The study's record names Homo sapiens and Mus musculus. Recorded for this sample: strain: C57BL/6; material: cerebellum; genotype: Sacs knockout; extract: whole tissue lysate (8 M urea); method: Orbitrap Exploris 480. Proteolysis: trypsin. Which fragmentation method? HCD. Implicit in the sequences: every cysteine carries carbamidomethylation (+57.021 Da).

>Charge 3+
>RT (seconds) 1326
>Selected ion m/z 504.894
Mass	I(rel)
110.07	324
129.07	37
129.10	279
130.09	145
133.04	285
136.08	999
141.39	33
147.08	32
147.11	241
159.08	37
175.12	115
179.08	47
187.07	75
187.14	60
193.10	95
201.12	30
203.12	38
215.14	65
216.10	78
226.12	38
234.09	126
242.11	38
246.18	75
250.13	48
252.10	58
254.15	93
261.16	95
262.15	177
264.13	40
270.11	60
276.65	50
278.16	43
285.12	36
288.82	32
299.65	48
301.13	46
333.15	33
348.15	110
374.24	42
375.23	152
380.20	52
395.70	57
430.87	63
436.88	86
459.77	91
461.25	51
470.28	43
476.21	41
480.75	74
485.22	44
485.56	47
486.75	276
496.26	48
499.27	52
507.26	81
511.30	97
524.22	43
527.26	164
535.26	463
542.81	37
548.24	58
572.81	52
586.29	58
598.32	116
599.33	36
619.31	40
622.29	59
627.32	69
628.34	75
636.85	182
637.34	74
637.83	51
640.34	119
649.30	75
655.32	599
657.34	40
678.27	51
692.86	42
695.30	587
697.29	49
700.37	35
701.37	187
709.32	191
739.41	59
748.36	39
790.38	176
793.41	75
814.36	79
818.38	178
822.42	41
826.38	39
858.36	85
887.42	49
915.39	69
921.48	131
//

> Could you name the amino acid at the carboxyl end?
The residue is arginine (R).

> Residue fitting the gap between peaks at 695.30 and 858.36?
The gap amounts to 163.06; the matching residue is tyrosine (Y) at residue mass 163.06.

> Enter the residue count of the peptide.
A total of 13 residues.

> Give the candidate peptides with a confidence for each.
PRGSEAGYCCLSR
How sure: 99%

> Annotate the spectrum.
imm(C(cam)) 133.04, imm(Y) 136.08, y1 175.12, y2 262.15, b5^2 264.13, b6^2 299.65, y5^2 348.15, y3 375.23, b5 527.26, y4 535.26, b7 655.32, y5-NH3 678.27, y5 695.30, a8 790.38, b8 818.38, y6 858.36, y7 915.39

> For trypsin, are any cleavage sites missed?
Count: 1. Location: after R2.

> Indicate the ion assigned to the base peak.
Ion imm(Y) is the peak at m/z 136.08: the immonium ion of tyrosine.

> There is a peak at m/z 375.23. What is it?
At m/z 375.23 the ion is y3, which denotes the last 3 residues (LSR), charge 1+.

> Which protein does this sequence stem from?
Long-chain-fatty-acid--CoA ligase ACSBG1 (Acsbg1, Q99PU5, Mus musculus), residues 2 to 14.